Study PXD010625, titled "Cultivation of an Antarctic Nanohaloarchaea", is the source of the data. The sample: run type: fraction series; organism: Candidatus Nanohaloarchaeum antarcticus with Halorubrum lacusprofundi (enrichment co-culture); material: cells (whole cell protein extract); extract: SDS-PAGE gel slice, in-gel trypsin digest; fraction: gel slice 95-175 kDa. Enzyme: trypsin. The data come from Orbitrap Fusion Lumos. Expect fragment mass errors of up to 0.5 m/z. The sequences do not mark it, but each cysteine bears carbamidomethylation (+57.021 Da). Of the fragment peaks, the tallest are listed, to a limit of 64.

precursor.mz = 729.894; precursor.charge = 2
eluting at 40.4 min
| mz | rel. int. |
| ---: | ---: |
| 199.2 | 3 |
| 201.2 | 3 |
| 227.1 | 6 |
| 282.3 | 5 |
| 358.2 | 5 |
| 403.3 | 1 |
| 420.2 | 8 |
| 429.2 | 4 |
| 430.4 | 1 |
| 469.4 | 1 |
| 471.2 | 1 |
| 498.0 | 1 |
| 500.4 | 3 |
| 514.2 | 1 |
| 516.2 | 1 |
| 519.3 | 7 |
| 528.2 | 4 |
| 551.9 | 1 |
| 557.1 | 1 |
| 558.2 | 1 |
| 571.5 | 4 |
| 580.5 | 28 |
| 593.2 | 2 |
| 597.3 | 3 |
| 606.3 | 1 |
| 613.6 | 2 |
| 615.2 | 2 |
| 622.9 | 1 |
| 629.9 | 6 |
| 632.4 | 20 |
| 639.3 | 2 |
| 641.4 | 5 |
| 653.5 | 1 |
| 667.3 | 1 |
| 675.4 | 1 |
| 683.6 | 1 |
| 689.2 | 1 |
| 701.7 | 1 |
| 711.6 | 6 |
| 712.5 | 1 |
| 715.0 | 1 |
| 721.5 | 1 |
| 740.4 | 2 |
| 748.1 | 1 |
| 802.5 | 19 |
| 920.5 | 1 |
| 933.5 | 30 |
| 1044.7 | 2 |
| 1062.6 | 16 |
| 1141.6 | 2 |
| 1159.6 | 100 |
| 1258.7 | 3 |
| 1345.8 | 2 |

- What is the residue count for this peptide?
  Residues: 14.

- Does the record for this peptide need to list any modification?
  Modifications to report: none.

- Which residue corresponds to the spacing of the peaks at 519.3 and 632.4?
  The observed gap, 113.1, agrees with the residue mass of leucine or isoleucine (L/I), 113.1.

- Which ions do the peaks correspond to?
  201.2,b_2+
282.3,b_3-H2O+
420.2,y_4+
519.3,y_5+
571.5,y_11-H2O++
580.5,y_11++
629.9,y_12++
632.4,y_6+
802.5,y_8+
933.5,y_9+
1044.7,y_10-H2O+
1062.6,y_10+
1159.6,y_11+
1258.7,y_12+
1345.8,y_13+

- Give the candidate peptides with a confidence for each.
  LSVPEMAVLVGGMR - near certain

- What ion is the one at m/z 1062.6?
  mz=1062.6; ion=y_10+; description=the last 10 residues (EMAVLVGGMR), charge 1+

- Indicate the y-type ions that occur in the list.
  y4, y5, y6, y8, y9, y10, y11, y12 and y13.